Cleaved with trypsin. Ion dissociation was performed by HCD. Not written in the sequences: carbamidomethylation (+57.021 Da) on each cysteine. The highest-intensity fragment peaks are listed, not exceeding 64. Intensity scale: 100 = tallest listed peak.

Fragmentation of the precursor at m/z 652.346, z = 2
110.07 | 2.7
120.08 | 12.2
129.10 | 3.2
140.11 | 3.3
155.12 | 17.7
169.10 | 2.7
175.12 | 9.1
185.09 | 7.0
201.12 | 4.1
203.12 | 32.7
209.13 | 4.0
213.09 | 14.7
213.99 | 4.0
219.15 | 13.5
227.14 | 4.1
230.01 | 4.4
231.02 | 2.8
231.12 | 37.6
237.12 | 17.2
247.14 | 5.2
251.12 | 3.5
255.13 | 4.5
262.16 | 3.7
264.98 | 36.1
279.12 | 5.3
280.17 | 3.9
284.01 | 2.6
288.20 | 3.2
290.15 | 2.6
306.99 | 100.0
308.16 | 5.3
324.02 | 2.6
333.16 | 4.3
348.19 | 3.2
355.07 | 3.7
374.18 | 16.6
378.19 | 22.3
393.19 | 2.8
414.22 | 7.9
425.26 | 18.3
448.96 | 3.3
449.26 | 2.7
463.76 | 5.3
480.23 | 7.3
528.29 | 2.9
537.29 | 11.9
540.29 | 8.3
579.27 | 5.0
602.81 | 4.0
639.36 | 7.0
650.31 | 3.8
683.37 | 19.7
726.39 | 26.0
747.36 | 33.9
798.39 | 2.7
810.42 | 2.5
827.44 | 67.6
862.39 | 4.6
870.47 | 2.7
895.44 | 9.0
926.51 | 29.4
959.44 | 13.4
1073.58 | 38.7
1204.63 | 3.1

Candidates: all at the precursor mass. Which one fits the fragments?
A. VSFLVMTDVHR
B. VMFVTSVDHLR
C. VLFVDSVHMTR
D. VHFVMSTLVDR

Answer: B
The counts of b and y ions that match are 3 for A, 16 for B, 3 for C and 4 for D.

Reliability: confident, 99%
Peaks accounted for: y1 175.12, y2 288.20, y3 425.26, y4 540.29, y5 639.36, y6 726.39, y7 827.44, y7 2+ 414.22, y8 926.51, y8 2+ 463.76, y9 1073.58, y9 2+ 537.29, y10 1204.63, y10 2+ 602.81, b2 231.12, b3 378.19, y7-NH3 810.42, y9-H2O 2+ 528.29, a2 203.12, internal VT 201.12, internal FV-CO 219.15, internal FV 247.14, internal MF-CO 251.12, internal MF 279.12, internal FVT 348.19, H immonium 110.07, F immonium 120.08